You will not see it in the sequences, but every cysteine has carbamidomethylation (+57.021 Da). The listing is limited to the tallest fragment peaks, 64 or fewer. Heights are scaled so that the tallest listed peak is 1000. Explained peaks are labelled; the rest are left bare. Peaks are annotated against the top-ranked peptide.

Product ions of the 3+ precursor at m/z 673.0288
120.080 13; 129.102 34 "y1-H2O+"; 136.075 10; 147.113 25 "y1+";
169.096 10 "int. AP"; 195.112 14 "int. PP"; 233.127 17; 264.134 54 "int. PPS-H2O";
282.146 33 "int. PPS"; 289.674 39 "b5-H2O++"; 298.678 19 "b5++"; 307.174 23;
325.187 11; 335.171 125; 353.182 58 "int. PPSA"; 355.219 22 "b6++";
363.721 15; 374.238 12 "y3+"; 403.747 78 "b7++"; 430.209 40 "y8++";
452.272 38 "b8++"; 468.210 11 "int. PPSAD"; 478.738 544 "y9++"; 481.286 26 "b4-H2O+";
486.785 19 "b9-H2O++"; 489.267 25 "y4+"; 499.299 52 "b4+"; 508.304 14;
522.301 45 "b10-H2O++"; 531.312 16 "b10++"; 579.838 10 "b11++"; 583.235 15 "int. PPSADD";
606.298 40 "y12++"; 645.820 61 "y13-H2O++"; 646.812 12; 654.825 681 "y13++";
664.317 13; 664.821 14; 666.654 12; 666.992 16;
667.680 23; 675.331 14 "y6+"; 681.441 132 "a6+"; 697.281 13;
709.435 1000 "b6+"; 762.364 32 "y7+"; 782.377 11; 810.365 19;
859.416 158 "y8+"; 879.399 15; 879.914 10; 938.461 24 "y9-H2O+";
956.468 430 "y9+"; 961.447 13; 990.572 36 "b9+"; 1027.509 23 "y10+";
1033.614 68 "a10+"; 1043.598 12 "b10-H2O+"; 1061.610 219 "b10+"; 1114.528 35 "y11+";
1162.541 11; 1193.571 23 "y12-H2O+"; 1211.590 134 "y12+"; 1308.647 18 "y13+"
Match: RQLTPLPPSAPPSADDNIK 99%
Modified residues: none; Chemical formula: C88H145N25O29; Backbone bonds with an ion: 13 of 18; Observed mass: 2016.065 Da; Residues whose order the peaks leave open: R1-T4, A14-D15, N17-I18

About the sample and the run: Sample conditions: run type: standard. Fragmentation | HCD. Source: synthetic peptides.